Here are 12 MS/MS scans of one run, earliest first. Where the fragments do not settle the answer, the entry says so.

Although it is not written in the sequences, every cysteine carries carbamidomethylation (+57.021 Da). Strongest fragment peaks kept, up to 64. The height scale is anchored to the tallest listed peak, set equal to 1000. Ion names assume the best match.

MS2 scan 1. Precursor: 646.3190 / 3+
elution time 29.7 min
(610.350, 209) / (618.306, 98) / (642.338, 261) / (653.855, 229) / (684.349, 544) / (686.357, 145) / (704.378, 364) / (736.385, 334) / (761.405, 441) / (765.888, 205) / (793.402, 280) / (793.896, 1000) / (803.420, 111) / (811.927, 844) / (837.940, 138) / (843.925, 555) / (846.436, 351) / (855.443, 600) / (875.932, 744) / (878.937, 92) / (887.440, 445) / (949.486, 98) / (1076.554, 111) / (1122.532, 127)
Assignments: 618.306 y5, 642.338 y10^2+, 736.385 y12^2+ +TS, 793.402 y13^2+ +N, 843.925 y14^2+ +T, 887.440 y15^2+ +S, 704.378 y12-64^2+, 761.405 y13-64^2+, 811.927 y14-64^2+, 855.443 y15-64^2+, 878.937 y15-17^2+
Proposed peptide: YSTNTSPRW[Oxidation]PLAQPM[Oxidation]R (speculative); else YSTNTSP[Oxidation]RWPLAQPM[Oxidation]R (speculative); else YSTNTSPRWP[Oxidation]LAQPM[Oxidation]R (speculative)
These differ only in where the modification sits.

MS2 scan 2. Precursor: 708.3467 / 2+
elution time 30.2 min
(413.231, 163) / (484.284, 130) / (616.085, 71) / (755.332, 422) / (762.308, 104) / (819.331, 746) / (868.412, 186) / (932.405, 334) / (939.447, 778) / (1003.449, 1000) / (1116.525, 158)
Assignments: 762.308 y5, 819.331 y6 +G, 932.405 y7 +L, 1003.449 y8 +A, 1116.525 y9 +I, 484.284 b5, 755.332 y6-64, 868.412 y7-64, 939.447 y8-64
Proposed peptide: DALIALGCM[Oxidation]E[Methyl]HR (speculative); else DALIALGCME[Methyl]H[Oxidation]R (speculative)
These differ only in where the modification sits.

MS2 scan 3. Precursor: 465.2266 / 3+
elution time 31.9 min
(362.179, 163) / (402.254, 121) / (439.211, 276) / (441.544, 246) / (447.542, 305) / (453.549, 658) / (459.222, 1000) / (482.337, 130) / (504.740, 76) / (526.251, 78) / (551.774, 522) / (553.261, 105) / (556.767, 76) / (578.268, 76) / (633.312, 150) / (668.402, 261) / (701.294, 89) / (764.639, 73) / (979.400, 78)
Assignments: 402.254 y3 +LNR, 551.774 y8^2+, 633.312 y9^2+ +Y, 553.261 b8^2+, 578.268 b4-17, 459.222 p-18^3+
Proposed peptide: QYFRPEFLNR, carrying an aluminium ion in place of three protons (+23.958 Da) at an undetermined site (tentative)

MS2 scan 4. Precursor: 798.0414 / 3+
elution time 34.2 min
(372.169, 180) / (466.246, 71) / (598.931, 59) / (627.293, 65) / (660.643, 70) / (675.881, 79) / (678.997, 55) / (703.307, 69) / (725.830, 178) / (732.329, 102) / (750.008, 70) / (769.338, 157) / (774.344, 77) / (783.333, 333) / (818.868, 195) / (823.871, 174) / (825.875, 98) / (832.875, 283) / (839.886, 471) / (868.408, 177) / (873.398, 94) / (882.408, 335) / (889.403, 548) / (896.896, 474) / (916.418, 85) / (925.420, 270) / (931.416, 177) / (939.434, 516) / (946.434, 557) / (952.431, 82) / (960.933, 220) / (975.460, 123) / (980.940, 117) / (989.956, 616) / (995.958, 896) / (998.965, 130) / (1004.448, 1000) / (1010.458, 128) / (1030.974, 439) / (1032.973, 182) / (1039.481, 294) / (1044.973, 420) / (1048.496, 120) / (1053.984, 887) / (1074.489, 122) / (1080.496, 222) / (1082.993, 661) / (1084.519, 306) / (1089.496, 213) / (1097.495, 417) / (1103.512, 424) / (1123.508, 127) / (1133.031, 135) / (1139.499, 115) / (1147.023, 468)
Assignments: 889.403 y17^2+, 946.434 y18^2+ +N, 995.958 y19^2+ +V, 1039.481 y20^2+ +S, 1082.993 y21^2+ +S, 1123.508 b22^2+, 1030.974 y20-17^2+, 1074.489 y21-17^2+, 1004.448 b20-18^2+
Proposed peptide: NLSSVNTVAQM[Oxidation]GSGEYADKGYGK (fair)

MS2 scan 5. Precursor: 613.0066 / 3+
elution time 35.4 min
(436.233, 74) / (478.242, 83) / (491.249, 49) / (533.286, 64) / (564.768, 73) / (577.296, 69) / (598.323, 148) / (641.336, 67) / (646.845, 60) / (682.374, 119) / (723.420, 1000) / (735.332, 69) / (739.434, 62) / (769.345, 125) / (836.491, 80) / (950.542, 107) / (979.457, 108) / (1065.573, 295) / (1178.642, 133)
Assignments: 723.420 y7, 836.491 y8 +I, 950.542 y9 +N, 1065.573 y10 +D, 533.286 y10^2+, 1178.642 y11 +L, 646.845 y12^2+ +N, 682.374 y13^2+ +A, 641.336 b7-18, 478.242 internal PSHGV
Proposed peptide: GVGFIANLDNIPSHGVVK (good)
Molecular formula: C83H133N23O24
Monoisotopic mass: 1835.9894 Da
Error: +4.7 ppm
Order taken from the database: G1-I5, P12-K18

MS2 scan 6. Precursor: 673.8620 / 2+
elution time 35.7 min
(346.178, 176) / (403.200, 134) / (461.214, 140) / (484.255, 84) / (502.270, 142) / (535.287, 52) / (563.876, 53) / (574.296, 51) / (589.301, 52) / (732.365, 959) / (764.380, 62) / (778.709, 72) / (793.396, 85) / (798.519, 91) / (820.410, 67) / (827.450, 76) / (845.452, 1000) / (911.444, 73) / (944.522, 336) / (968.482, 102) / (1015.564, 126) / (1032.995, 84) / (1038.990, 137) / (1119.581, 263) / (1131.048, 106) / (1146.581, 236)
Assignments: 346.178 y4, 461.214 y5 +N[Deamidated], 574.296 y6 +I, 732.365 y8 +GT, 845.452 y9 +I, 944.522 y10 +V, 1015.564 y11 +A, 1146.581 y12 +M, 403.200 b4, 502.270 b5 +V, 827.450 y9-18, 484.255 b5-18
Proposed peptide: LSMAVIGTIN[Deamidated]GGGR (firm)
Molecular formula: C56H99N17O19S
Monoisotopic mass: 1345.7024 Da
Error: +5.2 ppm
Order taken from the database: L1-S2, G7-T8, G11-R14

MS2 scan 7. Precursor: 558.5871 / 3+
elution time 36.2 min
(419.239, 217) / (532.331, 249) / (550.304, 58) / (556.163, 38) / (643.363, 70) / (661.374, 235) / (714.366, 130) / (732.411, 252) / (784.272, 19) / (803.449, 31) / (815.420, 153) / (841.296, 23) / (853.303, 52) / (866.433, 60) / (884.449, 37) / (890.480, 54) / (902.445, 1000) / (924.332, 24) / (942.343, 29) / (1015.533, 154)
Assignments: 532.331 y4, 661.374 y5 +E, 732.411 y6 +A, 803.449 y7 +A, 890.480 y8 +S, 556.163 b6, 784.272 b8 +LD, 942.343 b10 +SA, 643.363 y5-18, 853.303 b9-18, 924.332 b10-18
Proposed peptide: GSDSANLDSAAEIMIR with an aluminium ion in place of three protons (+23.958 Da) (unlocalised) (tentative)

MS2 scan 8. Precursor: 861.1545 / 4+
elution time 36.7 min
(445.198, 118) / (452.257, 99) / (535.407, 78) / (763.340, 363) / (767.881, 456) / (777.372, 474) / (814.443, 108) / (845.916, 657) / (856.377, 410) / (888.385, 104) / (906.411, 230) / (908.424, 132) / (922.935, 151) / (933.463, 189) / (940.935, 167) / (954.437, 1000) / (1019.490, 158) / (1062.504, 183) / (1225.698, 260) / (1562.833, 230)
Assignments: 777.372 y7, 906.411 y8 +E, 1019.490 y9 +I, 767.881 y14^2+, 763.340 b13^2+, 856.377 b14^2+ +W, 954.437 b16^2+ +PV, 888.385 y8-18, 445.198 y8-17^2+
Proposed peptide: RLM[Dioxidation]DYGFHGPTMSWPVP[Oxidation]GTLMIEPTESESK (speculative); else RLM[Dioxidation]DYGFHGPTMSWPVPGTLM[Oxidation]IEPTESESK (speculative); else RLMDYGFHGPTM[Dioxidation]SWPVPGTLM[Oxidation]IEPTESESK (speculative)
These differ only in where the modification sits.

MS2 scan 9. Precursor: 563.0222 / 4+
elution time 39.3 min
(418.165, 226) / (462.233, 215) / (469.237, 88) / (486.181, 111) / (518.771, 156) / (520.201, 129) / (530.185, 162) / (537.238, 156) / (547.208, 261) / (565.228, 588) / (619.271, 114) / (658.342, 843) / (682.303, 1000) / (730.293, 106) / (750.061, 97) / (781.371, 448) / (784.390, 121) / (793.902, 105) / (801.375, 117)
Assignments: 486.181 y4, 682.303 y6 +PV, 781.371 y7 +V, 469.237 y9^2+ +GV, 518.771 y10^2+ +V, 418.165 b4, 565.228 b5 +F, 784.390 y15-18^2+, 537.238 a5
Proposed peptide: TSDNFVYVASEVGVVPVDEAK + an aluminium ion in place of three protons (+23.958 Da) (site open) (tentative)

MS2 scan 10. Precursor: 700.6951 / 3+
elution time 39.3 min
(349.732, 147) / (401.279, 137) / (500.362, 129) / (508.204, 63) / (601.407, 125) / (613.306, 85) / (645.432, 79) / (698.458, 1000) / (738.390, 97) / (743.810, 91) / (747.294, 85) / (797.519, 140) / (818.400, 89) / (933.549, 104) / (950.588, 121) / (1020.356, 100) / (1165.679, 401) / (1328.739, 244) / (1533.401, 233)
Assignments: 500.362 y4, 601.407 y5 +T, 698.458 y6 +P, 349.732 y6^2+, 797.519 y7 +V, 950.588 y8 +H[Oxidation], 1165.679 y10 +NT, 1328.739 y11 +Y, 933.549 y8-17
Proposed peptide: SFIGM[Oxidation]GYYNTH[Oxidation]VPTVILR (tentative)

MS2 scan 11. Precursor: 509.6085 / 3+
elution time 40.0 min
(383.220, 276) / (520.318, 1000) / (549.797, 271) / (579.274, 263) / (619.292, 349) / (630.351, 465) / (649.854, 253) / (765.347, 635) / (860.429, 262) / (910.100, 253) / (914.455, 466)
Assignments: 520.318 y4, 914.455 y7 +LE[Cation:Al]Q, 549.797 y9^2+ +AL, 649.854 y11^2+ +SL
Proposed peptide: LDSLALLEQPYIK and an aluminium ion in place of three protons (+23.958 Da), position not fixed by the fragments (tentative)

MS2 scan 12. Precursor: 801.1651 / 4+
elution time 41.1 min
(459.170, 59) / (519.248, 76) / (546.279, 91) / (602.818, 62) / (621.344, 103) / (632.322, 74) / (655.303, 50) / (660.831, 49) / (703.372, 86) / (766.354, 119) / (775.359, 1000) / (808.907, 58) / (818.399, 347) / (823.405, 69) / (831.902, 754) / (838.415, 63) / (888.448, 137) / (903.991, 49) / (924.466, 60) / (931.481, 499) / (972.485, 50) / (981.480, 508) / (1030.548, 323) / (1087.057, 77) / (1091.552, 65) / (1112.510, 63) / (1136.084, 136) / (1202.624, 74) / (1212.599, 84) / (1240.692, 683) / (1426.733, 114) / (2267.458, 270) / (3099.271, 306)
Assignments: 519.248 y4, 632.322 y5 +I, 703.372 y6 +A, 818.399 y7 +D, 931.481 y8 +I, 1030.548 y9 +V, 1240.692 y11 +PL, 1426.733 y13 +AD, 838.415 b7, 1091.552 b10 +GPV, 546.279 b10^2+, 602.818 b11^2+ +L, 775.359 b14^2+ +DDD, 831.902 b15^2+ +I, 888.448 b16^2+ +L, 981.480 b18^2+ +AD, 1136.084 b21^2+ +PLV, 766.354 b14-18^2+, 823.405 b15-17^2+, 972.485 b18-18^2+
Proposed peptide: KQEVHTN[Deamidated]GPVLDDDILADPLVIDAIENEK (good)
Molecular formula: C139H225N35O51
Monoisotopic mass: 3200.6089 Da
Error: +7.0 ppm
Order taken from the database: K1-N7, G8-V10, A17-D18, P19-L20, E26-K29

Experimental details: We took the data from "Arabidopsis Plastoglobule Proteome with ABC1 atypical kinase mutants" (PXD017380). This sample is of Arabidopsis thaliana origin. Experimental condition: strain: Col-0; time: 2.5 weeks growth; medium: soil, 16 hour photoperiod. Proteolytic enzyme: trypsin. Spectra were acquired on Q Exactive.